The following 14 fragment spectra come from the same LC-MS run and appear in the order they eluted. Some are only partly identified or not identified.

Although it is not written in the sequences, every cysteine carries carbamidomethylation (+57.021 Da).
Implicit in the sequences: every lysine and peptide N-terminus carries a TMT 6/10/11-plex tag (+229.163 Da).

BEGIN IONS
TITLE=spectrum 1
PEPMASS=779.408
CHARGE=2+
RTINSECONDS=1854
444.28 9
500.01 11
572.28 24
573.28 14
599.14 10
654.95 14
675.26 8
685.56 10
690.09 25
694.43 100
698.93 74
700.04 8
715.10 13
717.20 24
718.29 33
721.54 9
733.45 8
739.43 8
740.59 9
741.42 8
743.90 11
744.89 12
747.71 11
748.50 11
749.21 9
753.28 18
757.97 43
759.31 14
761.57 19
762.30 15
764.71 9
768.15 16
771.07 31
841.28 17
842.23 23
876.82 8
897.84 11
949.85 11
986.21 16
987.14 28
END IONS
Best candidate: TLQPGDGEASTPR 90%
Share of listed intensity explained: 16%
Backbone bonds with an ion: 3 of 12
Matched peaks:
mz,ion
717.20,y7
986.21,y10
444.28,b2
572.28,b3
841.28,b6
771.07,parent-NH3++

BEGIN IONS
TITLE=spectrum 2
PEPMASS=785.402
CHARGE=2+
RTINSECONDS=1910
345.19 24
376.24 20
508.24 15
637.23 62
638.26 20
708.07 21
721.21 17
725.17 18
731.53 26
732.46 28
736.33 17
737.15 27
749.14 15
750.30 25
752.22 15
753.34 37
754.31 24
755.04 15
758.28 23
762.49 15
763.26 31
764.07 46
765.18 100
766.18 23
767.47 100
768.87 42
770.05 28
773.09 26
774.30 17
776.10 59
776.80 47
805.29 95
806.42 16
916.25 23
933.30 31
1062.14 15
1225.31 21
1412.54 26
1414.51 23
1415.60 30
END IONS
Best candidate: DYEQPTCAK 99%
Share of listed intensity explained: 42%
Backbone bonds with an ion: 6 of 8
Matched peaks:
mz,ion
376.24,y1
708.07,y4
805.29,y5
933.30,y6
1225.31,y8
345.19,b1
508.24,b2
637.23,b3
765.18,b4
916.25,y6-NH3
776.10,parent-H2O++
638.26,b3 isotope
766.18,b4 isotope
806.42,y5 isotope

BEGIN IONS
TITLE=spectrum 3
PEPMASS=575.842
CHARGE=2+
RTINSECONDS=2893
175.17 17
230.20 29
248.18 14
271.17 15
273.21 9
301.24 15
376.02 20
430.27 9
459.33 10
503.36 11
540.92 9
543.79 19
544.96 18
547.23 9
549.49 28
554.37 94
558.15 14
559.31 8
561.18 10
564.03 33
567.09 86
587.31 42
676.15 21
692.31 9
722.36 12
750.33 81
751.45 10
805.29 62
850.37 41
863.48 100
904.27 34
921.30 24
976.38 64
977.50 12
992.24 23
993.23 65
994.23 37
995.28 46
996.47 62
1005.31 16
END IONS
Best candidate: AGTQYLLR 99%
Share of listed intensity explained: 46%
Backbone bonds with an ion: 6 of 7
Matched peaks:
mz,ion
175.17,y1
564.03,y4
692.31,y5
850.37,y7
301.24,b1
459.33,b3
587.31,b4
750.33,b5
863.48,b6
976.38,b7
271.17,y2-NH3
547.23,y4-NH3
273.21,a1
722.36,a5
567.09,parent-H2O++
751.45,b5 isotope
977.50,b7 isotope

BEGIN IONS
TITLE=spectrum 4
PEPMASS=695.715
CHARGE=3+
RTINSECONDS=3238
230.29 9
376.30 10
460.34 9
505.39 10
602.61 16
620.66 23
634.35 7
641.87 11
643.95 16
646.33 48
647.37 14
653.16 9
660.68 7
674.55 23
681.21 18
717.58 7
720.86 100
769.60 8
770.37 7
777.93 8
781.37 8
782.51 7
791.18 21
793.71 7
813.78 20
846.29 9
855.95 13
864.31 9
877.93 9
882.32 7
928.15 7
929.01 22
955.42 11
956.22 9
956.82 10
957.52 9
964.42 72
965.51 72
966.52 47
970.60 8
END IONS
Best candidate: TEADAEKTFEEK 99%
Share of listed intensity explained: 46%
Backbone bonds with an ion: 10 of 11
Matched peaks:
mz,ion
376.30,y1
505.39,y2
634.35,y3
781.37,y4
620.66,y6++
720.86,y8++
777.93,y9++
813.78,y10++
877.93,y11++
460.34,b2
646.33,b4
602.61,b7++
653.16,b8++
791.18,b10++
643.95,b8-H2O++
846.29,b6 or b11-H2O++
647.37,b4 isotope

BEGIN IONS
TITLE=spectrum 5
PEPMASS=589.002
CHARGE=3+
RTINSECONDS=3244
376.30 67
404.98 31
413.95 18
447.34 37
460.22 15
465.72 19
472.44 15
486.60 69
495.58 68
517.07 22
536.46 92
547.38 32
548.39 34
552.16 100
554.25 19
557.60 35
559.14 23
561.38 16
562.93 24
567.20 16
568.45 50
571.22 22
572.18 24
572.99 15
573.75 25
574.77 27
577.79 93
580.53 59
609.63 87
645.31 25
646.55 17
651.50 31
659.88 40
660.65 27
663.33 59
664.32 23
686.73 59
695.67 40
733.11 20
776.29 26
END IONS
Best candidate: SHLGTTYLDTAK 99%
Share of listed intensity explained: 39%
Backbone bonds with an ion: 7 of 11
Matched peaks:
mz,ion
376.30,y1
447.34,y2
548.39,y3
663.33,y4
571.22,y8++
413.95,b6++
495.58,b7++
552.16,b8++
609.63,b9++
659.88,b10++
695.67,b11++
664.32,y4 isotope

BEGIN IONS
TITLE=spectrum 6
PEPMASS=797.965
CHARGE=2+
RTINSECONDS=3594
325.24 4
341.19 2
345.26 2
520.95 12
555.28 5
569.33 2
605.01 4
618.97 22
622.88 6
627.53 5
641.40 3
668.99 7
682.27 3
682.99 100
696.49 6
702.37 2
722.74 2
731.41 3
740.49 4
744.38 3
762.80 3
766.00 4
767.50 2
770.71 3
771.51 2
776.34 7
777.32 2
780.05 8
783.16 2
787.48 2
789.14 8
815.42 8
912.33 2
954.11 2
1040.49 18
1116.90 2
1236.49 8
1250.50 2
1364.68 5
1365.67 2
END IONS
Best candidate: EPVAGDAVPGPK 65%
Matched peaks:
mz,ion
627.53,y4
912.33,y7
1040.49,y9
520.95,y9++
1236.49,y11
618.97,y11++
555.28,b3
682.99,b5
789.14,parent-H2O++

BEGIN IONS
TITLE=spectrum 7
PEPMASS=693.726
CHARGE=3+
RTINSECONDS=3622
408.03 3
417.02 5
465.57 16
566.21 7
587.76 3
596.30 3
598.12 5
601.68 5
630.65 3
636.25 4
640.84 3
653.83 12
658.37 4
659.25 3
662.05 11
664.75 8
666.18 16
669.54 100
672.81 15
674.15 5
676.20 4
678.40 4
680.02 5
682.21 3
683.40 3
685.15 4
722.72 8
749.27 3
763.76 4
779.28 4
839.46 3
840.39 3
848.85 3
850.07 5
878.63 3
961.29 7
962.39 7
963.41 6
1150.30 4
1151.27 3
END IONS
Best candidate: KVQDSNAEILANYR 99%
Share of listed intensity explained: 47%
Backbone bonds with an ion: 4 of 13
Matched peaks:
mz,ion
636.25,y5
878.63,y7
465.57,b4++
666.18,b8++
722.72,b9++
669.54,b2-NH3

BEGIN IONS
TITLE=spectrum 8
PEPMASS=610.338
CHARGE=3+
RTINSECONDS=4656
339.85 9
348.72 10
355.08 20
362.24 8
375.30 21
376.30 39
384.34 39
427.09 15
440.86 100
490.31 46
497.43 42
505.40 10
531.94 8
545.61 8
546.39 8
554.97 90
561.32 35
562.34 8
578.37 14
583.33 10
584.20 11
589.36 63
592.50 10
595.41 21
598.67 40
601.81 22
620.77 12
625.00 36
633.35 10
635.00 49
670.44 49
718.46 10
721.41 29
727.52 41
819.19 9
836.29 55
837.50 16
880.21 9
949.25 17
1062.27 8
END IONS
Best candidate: DIHTALLDCANK 99%
Share of listed intensity explained: 63%
Backbone bonds with an ion: 9 of 11
Matched peaks:
mz,ion
376.30,y1
490.31,y2
561.32,y3
721.41,y4
836.29,y5
531.94,y7++
595.41,b3
348.72,b4++
384.34,b5++
440.86,b6++
497.43,b7++
554.97,b8++
635.00,b9++
670.44,b10++
727.52,b11++
718.46,b11-H2O++
562.34,y3 isotope

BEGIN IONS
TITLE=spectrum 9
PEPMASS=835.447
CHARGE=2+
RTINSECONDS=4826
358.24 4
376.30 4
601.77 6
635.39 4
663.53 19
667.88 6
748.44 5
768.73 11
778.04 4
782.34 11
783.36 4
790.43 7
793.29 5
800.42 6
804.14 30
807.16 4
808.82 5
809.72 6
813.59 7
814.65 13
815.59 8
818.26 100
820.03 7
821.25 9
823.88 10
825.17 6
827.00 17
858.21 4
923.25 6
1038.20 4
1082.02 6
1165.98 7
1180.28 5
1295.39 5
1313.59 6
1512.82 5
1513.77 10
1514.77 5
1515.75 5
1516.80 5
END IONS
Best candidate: QFQCELCVK 90%
Share of listed intensity explained: 5%
Backbone bonds with an ion: 4 of 8
Matched peaks:
mz,ion
376.30,y1
635.39,y3
748.44,y4
793.29,b4

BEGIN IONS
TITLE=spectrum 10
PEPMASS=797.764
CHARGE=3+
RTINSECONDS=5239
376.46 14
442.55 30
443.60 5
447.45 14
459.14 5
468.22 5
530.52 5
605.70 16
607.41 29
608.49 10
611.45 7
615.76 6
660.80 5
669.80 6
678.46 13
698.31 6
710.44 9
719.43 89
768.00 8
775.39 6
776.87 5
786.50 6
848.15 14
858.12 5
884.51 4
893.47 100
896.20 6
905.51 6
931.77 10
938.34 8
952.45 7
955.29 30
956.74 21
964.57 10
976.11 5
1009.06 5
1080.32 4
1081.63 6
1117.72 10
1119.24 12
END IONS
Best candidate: VLPPNTTQEQVYNACAK 99%
Share of listed intensity explained: 49%
Backbone bonds with an ion: 8 of 16
Matched peaks:
mz,ion
376.46,y1
447.45,y2
607.41,y3
678.46,y4
955.29,y6
442.55,b2
952.45,b7
605.70,b9++
893.47,b14++
775.39,y5-NH3
443.60,b2 isotope
608.49,y3 isotope

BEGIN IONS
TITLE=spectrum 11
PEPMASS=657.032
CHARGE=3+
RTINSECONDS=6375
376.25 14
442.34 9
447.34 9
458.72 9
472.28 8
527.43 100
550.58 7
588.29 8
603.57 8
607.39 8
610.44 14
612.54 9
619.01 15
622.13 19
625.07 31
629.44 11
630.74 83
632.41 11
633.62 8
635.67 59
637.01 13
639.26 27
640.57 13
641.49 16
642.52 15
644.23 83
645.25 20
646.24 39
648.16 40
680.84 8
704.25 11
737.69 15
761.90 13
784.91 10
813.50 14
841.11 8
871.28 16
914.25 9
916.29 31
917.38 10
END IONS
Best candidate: NSPFQIPPPSPDSK 90%
Share of listed intensity explained: 25%
Backbone bonds with an ion: 3 of 13
Matched peaks:
mz,ion
376.25,y1
527.43,y8++
813.50,y13++
916.29,b6
648.16,y10++ or b10++
917.38,b6 isotope

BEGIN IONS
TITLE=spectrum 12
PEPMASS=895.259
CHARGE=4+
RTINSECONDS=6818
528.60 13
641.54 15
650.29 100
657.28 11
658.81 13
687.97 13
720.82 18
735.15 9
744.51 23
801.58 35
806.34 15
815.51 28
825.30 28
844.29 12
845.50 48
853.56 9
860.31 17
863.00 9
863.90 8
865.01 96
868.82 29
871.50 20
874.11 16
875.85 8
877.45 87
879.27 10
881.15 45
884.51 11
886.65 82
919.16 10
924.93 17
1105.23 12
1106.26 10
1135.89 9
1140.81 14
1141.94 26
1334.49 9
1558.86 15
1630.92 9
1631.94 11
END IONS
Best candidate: AATPQKPEPKPDIVAGNAGEITSSVVASR 90%
Share of listed intensity explained: 22%
Backbone bonds with an ion: 10 of 28
Matched peaks:
mz,ion
806.34,y8
1630.92,y17
528.60,b6++
641.54,b8++
868.82,b10++
720.82,b14+++
744.51,b15+++
801.58,b17+++
825.30,b18+++
844.29,b19+++
924.93,b21+++

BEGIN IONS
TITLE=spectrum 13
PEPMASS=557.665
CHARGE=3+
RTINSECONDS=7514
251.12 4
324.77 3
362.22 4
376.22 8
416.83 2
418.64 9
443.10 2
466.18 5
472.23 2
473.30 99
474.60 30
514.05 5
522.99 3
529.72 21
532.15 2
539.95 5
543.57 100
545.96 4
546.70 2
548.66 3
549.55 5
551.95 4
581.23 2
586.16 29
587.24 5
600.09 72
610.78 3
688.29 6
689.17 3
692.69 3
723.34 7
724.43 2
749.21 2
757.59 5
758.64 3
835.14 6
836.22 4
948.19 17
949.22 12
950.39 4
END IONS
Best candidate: CGIQFLHLPK 99%
Share of listed intensity explained: 80%
Backbone bonds with an ion: 6 of 9
Matched peaks:
mz,ion
376.22,y1
473.30,y2
586.16,y3
723.34,y4
688.29,b4
835.14,b5
948.19,b6
474.60,b6++
543.57,b7++
600.09,b8++
532.15,a3
418.64,y5++ or b5++
587.24,y3 isotope
689.17,b4 isotope
724.43,y4 isotope
949.22,b6 isotope

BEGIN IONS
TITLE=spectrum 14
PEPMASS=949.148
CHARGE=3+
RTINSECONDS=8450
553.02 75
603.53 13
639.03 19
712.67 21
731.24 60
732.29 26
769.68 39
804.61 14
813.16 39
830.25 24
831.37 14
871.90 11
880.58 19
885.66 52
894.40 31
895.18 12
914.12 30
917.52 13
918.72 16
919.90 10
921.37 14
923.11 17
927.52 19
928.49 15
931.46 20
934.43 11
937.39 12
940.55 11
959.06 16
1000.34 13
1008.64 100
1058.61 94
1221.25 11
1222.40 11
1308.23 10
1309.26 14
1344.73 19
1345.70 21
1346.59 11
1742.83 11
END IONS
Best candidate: LCKEDTAFNSYVEVPIGCER 99%
Share of listed intensity explained: 64%
Backbone bonds with an ion: 9 of 19
Matched peaks:
mz,ion
731.24,y6
830.25,y7
1058.61,y9
1221.25,y10
871.90,y15++
553.02,b5++
603.53,b6++
639.03,b7++
712.67,b8++
769.68,b9++
813.16,b10++
894.40,b11++
1008.64,b13++
885.66,b11-H2O++
732.29,y6 isotope
831.37,y7 isotope

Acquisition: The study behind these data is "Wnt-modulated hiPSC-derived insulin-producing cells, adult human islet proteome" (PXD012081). Taxonomy: Homo sapiens. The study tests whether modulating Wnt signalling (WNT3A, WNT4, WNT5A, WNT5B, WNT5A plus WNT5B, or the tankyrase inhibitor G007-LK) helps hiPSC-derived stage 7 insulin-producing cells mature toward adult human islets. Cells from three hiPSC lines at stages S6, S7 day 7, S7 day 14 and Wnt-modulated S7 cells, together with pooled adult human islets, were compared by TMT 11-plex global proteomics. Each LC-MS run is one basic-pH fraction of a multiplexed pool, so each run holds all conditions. Conditions of this sample: run type: fraction series; material: hiPSC-derived pancreatic endocrine cells and adult pancreatic islets (mixed in TMT pool); extract: basic pH reversed-phase peptide fraction. The protease here was trypsin. The fragmentation method was CID, and the measurements were made on Orbitrap Fusion. Fragment tolerance: 0.5 m/z.